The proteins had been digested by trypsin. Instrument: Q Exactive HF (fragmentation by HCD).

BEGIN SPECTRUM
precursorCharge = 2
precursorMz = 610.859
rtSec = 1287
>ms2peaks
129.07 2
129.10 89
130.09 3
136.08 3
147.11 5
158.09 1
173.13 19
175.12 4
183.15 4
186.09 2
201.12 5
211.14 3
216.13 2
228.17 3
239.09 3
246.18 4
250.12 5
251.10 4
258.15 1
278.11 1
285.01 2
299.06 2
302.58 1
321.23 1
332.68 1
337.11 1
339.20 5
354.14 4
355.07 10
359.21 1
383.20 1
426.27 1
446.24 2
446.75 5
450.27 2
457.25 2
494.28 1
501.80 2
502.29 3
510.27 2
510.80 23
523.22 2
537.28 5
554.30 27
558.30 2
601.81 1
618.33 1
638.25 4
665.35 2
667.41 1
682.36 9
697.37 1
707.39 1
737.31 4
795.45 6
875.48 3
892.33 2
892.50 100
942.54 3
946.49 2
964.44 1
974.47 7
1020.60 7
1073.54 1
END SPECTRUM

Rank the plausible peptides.
  TVKPIQPPGQR	99%

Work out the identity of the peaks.
158.09 [y(1)-NH3], 173.13 [a(2)], 175.12 [y(1)], 183.15 [PI-CO internal], 186.09 [GQ internal], 201.12 [b(2)], 211.14 [PI internal], 228.17 [VK internal], 339.20 [PIQ internal], 426.27 [b(4)], 446.75 [y(8)^2], 457.25 [y(4)], 502.29 [y(9)-NH3^2], 510.80 [y(9)^2], 537.28 [y(5)-NH3], 554.30 [y(5)], 667.41 [b(6)], 682.36 [y(6)], 795.45 [y(7)], 875.48 [y(8)-NH3], 892.50 [y(8)], 1020.60 [y(9)]

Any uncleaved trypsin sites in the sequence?
There are none.

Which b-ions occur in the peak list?
b2, b4 and b6.

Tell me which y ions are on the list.
y1, y4, y5, y6, y7, y8 and y9.